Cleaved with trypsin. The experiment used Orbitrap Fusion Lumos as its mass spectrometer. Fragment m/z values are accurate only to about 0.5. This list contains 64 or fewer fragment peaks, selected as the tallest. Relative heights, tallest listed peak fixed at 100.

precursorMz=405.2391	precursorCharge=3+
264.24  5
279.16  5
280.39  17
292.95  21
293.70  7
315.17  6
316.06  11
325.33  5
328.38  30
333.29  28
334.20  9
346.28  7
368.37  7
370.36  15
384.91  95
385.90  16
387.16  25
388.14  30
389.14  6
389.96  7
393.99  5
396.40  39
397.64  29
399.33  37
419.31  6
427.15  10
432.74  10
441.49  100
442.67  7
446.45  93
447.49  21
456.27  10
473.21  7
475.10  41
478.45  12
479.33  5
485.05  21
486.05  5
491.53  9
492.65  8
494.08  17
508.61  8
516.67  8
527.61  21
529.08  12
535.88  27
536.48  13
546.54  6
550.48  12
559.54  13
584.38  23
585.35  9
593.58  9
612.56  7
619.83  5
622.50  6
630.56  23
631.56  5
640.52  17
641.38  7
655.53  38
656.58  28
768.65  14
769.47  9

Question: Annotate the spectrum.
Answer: 333.29 (y3), 446.45 (y4), 559.54 (y5), 280.39 (y5^2), 630.56 (y6), 316.06 (y6^2), 584.38 (b5), 292.95 (b5^2), 655.53 (b6), 328.38 (b6^2), 768.65 (b7), 384.91 (b7^2), 441.49 (b8^2), 485.05 (b9^2), 612.56 (y6-H2O), 325.33 (b3-H2O), 399.33 (parent-H2O^3), 447.49 (y4+i), 585.35 (b5+i), 631.56 (y6+i)

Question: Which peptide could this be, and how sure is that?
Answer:
* RGELQALLSAR | secure, 99%

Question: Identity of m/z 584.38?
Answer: The ion b5 gives the peak at m/z 584.38; it corresponds to the first 5 residues (RGELQ), charge 1+.